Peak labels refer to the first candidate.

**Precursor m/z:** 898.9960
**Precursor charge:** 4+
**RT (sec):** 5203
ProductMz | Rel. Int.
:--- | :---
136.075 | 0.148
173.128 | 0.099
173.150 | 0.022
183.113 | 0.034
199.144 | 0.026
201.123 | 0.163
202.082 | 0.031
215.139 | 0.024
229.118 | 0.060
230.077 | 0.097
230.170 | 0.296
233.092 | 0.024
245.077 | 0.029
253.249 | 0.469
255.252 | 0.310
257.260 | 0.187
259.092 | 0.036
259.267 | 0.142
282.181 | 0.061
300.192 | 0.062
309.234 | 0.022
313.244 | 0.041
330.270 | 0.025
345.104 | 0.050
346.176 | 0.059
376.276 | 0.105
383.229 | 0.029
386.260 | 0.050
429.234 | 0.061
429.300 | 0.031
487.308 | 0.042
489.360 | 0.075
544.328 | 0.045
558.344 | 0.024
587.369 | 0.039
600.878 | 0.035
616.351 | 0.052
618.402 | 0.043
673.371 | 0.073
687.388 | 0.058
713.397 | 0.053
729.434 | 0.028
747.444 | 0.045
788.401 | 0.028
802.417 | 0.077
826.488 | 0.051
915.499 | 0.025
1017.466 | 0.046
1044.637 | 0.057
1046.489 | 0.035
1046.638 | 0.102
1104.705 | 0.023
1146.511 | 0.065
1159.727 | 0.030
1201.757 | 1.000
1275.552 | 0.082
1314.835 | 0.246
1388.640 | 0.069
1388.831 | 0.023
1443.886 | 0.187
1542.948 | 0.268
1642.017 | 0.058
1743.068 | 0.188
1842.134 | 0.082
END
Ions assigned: 136.075 immonium Y, 173.128 internal SL-CO, 183.113 internal SL-H2O, 199.144 internal VV, 201.123 internal SL, 202.082 a2, 229.118 internal VE, 230.077 b2, 230.170 intact tag, 245.077 internal DE, 259.092 internal EE, 282.181 internal SLV-H2O, 300.192 internal SLV, 345.104 b3, 376.276 y1, 429.234 internal TVVE, 429.300 internal AK[+229.1629], 487.308 internal K[+229.1629]E, 489.360 y2, 544.328 internal DAK[+229.1629], 558.344 internal AK[+229.1629]E, 616.351 internal K[+229.1629]EE, 618.402 y3, 673.371 internal EDAK[+229.1629], 687.388 internal AK[+229.1629]EE, 729.434 y4-H2O, 747.444 y4, 826.488 internal PK[+229.1629]EEL, 1017.466 b7, 1104.705 y5, 1146.511 b8, 1201.757 y6, 1275.552 b9, 1314.835 y7, 1388.640 b10, 1443.886 y8, 1542.948 y9, 1642.017 y10, 1743.068 y11, 1842.134 y12
Top hit: NDDEDAK[+229.1629]EELYSLVTVVEIPK[+229.1629]EELK[+229.1629]
Confidence in the match: 99%
Mods: a TMT 6/10/11-plex tag on K7, a TMT 6/10/11-plex tag on K21 and a TMT 6/10/11-plex tag on K25
Formula: C151[13C]12H265N32[15N]3O54
Calculated mass: 3591.9380 Da
Precursor mass error: +4.7 ppm
Share of listed intensity explained: 69%
Neutral mass: 3591.955 Da

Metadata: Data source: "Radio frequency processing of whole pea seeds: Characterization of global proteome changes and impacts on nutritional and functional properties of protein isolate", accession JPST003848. Organism: Lathyrus oleraceus subsp. oleraceus. Sample details: material: seed protein isolate. Peptides were produced with trypsin as the protease. Acquisition instrument: Q Exactive.